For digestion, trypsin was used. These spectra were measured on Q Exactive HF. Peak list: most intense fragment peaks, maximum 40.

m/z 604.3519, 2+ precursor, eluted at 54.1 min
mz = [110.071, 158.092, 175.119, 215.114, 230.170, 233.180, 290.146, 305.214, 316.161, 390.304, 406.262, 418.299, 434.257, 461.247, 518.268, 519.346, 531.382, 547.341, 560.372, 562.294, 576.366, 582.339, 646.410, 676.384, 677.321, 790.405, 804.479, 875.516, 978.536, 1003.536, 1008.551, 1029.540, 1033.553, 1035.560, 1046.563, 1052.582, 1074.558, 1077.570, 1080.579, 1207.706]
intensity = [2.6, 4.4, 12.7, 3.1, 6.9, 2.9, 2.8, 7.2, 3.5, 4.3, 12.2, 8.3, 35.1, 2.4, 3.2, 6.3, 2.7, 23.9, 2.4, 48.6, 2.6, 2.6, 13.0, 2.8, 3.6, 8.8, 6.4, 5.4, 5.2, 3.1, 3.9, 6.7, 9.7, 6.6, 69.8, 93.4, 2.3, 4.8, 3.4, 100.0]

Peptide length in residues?
Its length is 9 residues.

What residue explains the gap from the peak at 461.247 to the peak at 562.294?
Gap of 101.047 observed, consistent with residue mass 101.048 for threonine (T).

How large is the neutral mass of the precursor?
M = (m/z − 1.00728) × 2 = 1206.689 Da.

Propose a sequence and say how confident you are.
[TMTpro]-ILDTGATGR (very strong, 99%)

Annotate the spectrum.
175.119 → y1
461.247 → y5
562.294 → y6
677.321 → y7
790.405 → y8
418.299 → b1
531.382 → b2
646.410 → b3
804.479 → b5
875.516 → b6
158.092 → y1-17
215.114 → y2-17
316.161 → y3-17
390.304 → a1
305.214 → cleaved tag

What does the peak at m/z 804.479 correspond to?
The annotation at m/z 804.479 is b5, which stands for the first 5 residues (ILDTG), charge 1+.